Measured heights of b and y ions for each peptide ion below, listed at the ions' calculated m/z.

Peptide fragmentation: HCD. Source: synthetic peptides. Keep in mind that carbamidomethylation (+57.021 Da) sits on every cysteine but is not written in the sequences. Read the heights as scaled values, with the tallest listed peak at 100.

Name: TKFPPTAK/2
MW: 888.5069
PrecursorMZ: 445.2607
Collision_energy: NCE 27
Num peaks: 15
147.11 4 y1
218.15 1 y2
230.15 39 b2
257.16 1 y5^2
319.20 1 y3
330.69 1 y6^2
377.22 25 b3
394.74 8 y7^2
416.25 8 y4
474.27 1 b4
513.30 72 y5
660.37 100 y6
672.37 1 b6
743.41 1 b7
788.47 1 y7

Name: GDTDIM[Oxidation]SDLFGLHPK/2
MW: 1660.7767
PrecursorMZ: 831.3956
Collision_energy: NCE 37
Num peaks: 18
147.11 21 y1
173.06 46 b2
244.17 100 y2
274.10 25 b3
381.22 61 y3
389.13 64 b4
494.31 6 y4
502.21 23 b5
551.33 38 y5
580.79 3 y10^2
649.25 6 b6
698.40 32 y6
811.48 30 y7
926.51 18 y8
964.39 2 b9
1013.54 43 y9
1160.58 21 y10
1273.66 2 y11

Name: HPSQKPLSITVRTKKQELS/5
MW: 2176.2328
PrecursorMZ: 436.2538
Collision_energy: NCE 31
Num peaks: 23
106.05 59 y1
110.07 100 H immonium
219.13 5 y2
235.12 55 b2
289.66 2 b5^2
322.15 9 b3
338.18 7 b6^2
394.72 10 b7^2
397.23 1 y10^3
438.24 11 b8^2
450.21 11 b4
482.61 4 b13^3
494.78 2 b9^2
495.29 3 y8^2
533.99 17 y14^3
544.82 4 y9^2
578.30 3 b5
595.35 17 y10^2
648.38 4 y17^3
651.89 7 y11^2
695.41 17 y12^2
751.95 8 y13^2
800.48 2 y14^2